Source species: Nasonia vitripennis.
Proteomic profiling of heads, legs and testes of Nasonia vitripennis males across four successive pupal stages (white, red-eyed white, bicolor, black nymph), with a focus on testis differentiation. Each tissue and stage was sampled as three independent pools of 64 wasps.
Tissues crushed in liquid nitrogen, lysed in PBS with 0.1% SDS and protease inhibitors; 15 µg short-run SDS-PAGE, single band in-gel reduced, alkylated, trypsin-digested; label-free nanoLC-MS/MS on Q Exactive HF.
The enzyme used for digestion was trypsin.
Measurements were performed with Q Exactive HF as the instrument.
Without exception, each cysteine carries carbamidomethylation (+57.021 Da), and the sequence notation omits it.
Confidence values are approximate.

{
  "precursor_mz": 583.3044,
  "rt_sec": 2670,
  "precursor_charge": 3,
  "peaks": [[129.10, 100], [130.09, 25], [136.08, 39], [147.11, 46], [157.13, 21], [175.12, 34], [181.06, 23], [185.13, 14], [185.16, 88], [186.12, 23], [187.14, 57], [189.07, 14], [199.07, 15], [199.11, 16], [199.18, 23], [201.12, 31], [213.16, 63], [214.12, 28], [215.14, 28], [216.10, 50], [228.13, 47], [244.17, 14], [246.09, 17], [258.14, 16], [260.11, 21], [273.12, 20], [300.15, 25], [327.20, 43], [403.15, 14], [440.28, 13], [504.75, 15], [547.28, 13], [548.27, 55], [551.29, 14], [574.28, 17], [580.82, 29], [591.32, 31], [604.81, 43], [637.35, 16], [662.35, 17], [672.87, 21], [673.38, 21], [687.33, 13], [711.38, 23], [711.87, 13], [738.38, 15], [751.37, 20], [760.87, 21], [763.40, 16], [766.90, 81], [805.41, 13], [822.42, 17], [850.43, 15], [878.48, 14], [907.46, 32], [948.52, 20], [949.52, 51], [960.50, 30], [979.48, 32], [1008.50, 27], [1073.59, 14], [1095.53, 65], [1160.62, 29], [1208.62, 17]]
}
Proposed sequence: SQGMALSLGDKINSAQK
Conf.: 99%
Chemical formula: C72H126N22O26S | Precursor mass error: -1.2 ppm | Explained intensity: 29% | Backbone bonds with an ion: 9 of 16 | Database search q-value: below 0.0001 | Observed mass: 1746.891 Da | Stretches of unproven order: S1-Q2, G9-I12, N13-Q16
Fragment ions:
  129.10 y1-H2O
  130.09 y1-NH3
  147.11 y1
  199.07 b2-NH3
  216.10 b2
  258.14 y2-NH3
  260.11 internal GMA
  273.12 b3
  547.28 y5
  580.82 y11 2+
  637.35 y12 2+
  672.87 y13 2+
  766.90 y15 2+
  822.42 y16-NH3 2+
  960.50 y9
  1073.59 y10
  1160.62 y11
Looks chimeric with: VLLNVISTGSTASSNKR, 3+, precursor 583.00. Ions: y1 175.12, b2 213.16, b4 440.28, y5 591.32, y6 662.35, y7 763.40, y8 850.43, y9 907.46, y10 1008.50, y11 1095.53, y12 1208.62